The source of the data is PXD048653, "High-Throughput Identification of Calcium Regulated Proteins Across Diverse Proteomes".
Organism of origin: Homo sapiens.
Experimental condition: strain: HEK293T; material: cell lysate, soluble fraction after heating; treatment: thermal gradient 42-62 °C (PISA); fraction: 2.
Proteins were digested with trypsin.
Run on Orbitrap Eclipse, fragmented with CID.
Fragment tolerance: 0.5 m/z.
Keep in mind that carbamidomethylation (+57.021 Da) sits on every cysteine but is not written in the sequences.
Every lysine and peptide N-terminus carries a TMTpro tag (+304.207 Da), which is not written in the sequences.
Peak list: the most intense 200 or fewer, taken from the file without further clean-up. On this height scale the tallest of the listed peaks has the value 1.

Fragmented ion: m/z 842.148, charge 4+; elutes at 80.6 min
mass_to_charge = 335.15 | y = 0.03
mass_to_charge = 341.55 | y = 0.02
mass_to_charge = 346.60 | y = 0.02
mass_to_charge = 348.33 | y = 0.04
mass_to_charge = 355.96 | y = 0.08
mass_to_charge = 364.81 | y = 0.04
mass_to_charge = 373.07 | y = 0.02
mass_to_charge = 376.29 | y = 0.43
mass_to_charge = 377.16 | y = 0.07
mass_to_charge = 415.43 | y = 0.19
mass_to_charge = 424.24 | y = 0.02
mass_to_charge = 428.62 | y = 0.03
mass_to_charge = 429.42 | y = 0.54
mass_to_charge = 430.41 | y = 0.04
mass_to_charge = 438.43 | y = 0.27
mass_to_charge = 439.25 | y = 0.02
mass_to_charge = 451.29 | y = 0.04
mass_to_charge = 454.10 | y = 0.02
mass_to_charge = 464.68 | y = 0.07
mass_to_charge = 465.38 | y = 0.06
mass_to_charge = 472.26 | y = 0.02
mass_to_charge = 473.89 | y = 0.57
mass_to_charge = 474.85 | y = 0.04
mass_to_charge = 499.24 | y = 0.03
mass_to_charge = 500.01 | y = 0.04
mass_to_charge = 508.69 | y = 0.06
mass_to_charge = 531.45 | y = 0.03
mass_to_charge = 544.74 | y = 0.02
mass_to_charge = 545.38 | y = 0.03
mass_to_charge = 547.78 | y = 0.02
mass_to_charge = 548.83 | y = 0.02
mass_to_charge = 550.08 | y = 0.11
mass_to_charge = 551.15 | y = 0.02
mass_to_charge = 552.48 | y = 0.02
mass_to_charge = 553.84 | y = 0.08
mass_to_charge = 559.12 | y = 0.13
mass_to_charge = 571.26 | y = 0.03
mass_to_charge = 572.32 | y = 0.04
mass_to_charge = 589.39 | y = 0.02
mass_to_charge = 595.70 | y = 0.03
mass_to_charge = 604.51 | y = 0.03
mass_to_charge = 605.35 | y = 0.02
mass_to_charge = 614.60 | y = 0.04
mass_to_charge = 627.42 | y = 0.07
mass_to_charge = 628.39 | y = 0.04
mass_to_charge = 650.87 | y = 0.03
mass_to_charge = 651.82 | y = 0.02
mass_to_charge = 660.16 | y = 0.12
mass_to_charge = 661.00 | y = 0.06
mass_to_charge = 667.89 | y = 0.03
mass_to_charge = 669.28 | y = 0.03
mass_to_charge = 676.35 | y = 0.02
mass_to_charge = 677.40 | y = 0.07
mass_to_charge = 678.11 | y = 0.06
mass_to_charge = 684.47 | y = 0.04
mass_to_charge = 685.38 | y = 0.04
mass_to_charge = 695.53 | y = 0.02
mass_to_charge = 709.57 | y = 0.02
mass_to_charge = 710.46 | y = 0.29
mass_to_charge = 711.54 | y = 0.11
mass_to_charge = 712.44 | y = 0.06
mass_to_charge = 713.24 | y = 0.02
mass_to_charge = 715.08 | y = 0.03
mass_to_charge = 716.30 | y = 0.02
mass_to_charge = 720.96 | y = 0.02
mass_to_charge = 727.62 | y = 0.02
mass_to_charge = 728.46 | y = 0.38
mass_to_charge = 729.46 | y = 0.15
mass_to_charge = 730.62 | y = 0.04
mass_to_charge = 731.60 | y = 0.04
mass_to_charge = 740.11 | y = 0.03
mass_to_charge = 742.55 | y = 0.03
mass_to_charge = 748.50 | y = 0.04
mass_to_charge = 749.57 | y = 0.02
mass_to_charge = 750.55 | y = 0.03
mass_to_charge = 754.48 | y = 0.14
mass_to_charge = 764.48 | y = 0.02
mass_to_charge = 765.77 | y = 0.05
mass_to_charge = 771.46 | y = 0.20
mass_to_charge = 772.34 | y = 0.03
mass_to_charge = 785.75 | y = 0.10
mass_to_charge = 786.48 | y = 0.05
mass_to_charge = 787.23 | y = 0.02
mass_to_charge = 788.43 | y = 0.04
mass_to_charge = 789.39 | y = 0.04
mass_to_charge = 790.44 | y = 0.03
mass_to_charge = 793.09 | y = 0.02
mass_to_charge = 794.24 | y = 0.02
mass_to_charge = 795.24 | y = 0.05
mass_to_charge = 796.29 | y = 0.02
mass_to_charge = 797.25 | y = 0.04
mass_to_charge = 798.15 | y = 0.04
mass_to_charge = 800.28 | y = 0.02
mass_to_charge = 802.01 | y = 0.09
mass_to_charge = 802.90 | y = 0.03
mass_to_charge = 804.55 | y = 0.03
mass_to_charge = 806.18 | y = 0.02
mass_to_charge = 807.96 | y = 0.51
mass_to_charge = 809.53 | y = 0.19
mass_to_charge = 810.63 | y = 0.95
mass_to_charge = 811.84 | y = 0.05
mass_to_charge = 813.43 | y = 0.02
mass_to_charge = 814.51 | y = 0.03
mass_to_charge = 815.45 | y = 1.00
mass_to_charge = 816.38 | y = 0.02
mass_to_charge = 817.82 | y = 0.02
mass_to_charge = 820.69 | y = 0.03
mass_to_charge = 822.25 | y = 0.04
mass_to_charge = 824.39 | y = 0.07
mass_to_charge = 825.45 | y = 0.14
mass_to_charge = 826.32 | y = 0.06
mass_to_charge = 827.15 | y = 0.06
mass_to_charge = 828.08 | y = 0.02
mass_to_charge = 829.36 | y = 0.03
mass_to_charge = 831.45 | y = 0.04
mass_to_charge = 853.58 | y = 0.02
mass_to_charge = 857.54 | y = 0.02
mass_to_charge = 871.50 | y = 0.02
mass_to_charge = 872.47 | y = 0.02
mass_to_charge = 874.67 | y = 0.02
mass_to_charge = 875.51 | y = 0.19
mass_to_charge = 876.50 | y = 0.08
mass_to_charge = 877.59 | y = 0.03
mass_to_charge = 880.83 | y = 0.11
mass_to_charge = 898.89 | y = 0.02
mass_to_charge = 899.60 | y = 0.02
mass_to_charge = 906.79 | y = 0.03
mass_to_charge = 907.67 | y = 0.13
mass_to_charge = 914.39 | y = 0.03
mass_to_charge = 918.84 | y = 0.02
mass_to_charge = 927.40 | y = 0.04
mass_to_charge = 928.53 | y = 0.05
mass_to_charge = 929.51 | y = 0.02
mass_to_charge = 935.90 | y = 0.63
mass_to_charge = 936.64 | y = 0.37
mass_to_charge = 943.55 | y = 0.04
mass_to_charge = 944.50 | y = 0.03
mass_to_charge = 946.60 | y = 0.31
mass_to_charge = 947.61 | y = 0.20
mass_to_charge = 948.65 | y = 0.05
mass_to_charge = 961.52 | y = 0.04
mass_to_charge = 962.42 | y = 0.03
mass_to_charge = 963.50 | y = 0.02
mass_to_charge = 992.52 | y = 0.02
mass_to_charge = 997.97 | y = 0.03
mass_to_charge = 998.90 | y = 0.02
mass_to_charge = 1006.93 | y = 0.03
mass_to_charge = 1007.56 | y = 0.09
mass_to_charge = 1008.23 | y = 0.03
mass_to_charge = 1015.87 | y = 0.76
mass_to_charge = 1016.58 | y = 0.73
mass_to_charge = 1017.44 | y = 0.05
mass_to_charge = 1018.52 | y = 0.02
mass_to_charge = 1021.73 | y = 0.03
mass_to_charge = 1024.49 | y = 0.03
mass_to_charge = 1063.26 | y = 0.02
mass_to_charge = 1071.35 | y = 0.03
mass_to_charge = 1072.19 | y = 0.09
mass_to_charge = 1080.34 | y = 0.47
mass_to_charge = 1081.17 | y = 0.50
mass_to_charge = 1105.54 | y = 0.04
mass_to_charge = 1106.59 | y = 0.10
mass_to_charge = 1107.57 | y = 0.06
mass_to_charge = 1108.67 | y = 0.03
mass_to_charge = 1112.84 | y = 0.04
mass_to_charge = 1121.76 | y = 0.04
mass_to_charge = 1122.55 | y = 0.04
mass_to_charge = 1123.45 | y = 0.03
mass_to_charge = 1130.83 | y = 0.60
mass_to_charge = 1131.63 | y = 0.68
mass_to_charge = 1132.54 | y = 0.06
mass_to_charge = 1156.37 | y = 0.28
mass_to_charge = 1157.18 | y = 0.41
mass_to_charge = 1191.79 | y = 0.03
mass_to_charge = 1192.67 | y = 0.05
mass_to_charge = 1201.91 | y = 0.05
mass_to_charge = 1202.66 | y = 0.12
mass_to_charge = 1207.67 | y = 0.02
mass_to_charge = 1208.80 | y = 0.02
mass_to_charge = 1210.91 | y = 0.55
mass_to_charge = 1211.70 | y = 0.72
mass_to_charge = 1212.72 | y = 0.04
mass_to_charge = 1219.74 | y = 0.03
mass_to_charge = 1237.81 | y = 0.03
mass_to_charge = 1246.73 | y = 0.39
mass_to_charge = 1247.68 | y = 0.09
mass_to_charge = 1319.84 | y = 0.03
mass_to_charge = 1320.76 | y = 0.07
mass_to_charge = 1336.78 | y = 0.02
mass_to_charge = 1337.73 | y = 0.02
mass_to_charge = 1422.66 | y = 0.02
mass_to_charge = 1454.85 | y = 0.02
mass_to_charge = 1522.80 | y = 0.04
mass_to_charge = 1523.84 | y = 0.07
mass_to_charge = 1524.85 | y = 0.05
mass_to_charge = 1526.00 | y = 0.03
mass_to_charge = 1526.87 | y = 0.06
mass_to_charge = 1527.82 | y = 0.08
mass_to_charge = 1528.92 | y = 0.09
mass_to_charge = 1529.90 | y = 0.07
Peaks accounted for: 451.29 [y3], 1422.66 [y12], 785.75 [y13^2], 935.90 [y16^2], 1015.87 [y17^2], 1080.34 [y18^2], 1130.83 [y19^2], 754.48 [y19^3], 1210.91 [y20^2], 376.29 [b1], 627.42 [b4], 728.46 [b5], 875.51 [b6], 438.43 [b6^2], 946.60 [b7], 1106.59 [b8], 1072.19 [b17^2], 710.46 [b5-H2O], 377.16 [b1 M+1], 628.39 [b4 M+1], 711.54 [b5-H2O M+1], 729.46 [b5 M+1], 876.50 [b6 M+1], 947.61 [b7 M+1], 1107.57 [b8 M+1]
Likeliest peptide: APPGTFACTECGQDFAQEAGLHQHYIR
Assignment confidence: fairly high, 90%
Mods: only the fixed ones | Share of listed intensity explained: 30% | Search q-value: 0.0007 | Organism: Homo sapiens | Neutral mass: 3364.563 Da | Order not fixed by the main ion series: P2-G4, G12-D14, A16-Q17, E18-H24, Y25-R27